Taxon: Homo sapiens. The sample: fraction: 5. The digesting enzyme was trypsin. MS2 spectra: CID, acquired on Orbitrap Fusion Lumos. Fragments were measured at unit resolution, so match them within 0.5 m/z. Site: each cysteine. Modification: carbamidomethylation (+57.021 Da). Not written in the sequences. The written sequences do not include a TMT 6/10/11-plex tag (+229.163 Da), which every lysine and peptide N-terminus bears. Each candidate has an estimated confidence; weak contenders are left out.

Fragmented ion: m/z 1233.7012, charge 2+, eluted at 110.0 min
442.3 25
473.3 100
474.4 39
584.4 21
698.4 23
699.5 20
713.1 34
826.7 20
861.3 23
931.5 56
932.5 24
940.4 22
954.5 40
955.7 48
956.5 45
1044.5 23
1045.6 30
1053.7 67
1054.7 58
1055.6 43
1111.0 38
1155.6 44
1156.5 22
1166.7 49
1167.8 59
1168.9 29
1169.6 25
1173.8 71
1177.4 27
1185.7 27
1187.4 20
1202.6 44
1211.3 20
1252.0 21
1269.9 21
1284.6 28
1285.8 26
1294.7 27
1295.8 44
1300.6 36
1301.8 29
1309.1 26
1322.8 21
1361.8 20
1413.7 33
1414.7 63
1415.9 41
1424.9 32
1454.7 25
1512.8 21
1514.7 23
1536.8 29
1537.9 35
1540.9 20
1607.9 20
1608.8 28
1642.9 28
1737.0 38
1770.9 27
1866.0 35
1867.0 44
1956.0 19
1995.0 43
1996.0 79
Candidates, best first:
1. LVAGQQQVLQQLAEEEPK 99%
Formula: C103[13C]8H186N26[15N]2O34 | Monoisotopic mass: 2465.3895 Da | Precursor mass error: -0.7 ppm | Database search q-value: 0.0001 | Measured neutral mass: 2465.388 Da
Peak assignments:
y2 473.3
y6 931.5
y7 1044.5
y9 1300.6
y10 1413.7
y11 1512.8
b2 442.3
b5 698.4
b6 826.7
b7 954.5
b8 1053.7
b9 1166.7
b10 1294.7
y3-H2O 584.4
y8-NH3 1155.6
y2 13C 474.4
y6 13C 932.5
y8-NH3 13C 1156.5